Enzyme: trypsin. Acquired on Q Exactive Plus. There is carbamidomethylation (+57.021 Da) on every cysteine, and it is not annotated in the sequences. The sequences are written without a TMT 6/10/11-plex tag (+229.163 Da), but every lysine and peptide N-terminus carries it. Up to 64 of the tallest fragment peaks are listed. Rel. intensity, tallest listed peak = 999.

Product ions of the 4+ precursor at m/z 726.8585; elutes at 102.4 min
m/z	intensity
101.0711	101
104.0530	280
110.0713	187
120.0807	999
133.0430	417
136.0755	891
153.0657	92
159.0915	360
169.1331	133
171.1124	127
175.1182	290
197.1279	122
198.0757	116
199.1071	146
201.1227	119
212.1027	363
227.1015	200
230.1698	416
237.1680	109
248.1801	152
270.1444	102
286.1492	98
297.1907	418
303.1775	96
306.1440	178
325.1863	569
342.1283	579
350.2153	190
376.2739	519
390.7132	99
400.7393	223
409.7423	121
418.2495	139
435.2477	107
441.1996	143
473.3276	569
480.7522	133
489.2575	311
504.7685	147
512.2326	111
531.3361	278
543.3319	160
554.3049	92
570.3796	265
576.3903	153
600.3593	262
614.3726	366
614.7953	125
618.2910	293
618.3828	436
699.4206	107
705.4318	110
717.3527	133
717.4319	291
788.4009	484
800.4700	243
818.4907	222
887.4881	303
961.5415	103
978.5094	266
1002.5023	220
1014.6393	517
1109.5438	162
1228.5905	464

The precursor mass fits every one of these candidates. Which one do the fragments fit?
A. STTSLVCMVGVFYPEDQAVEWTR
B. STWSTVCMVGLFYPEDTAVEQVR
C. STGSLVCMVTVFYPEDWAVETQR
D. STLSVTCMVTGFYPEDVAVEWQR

It is D, STLSVTCMVTGFYPEDVAVEWQR.

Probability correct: 99%
What each peak is: {"101.0711": "Imm-Q", "104.0530": "Imm-M", "120.0807": "Imm-F", "133.0430": "Imm-C(cam)", "136.0755": "Imm-Y", "159.0915": "Imm-W", "171.1124": "VA internal", "175.1182": "y1", "199.1071": "PE-28 internal", "201.1227": "LS internal", "227.1015": "PE internal", "230.1698": "cleaved tag", "286.1492": "y2-17", "303.1775": "y2", "306.1440": "TGF internal", "342.1283": "PED internal", "418.2495": "b2", "441.1996": "PEDV internal", "489.2575": "y3", "512.2326": "PEDVA internal", "531.3361": "b3", "600.3593": "b4-18", "614.7953": "y10(2+)", "618.2910": "y4", "699.4206": "b5-18", "717.4319": "b5", "788.4009": "y6", "800.4700": "b6-18", "818.4907": "b6", "887.4881": "y7", "978.5094": "b7", "1002.5023": "y8", "1109.5438": "b8", "1228.5905": "y10"}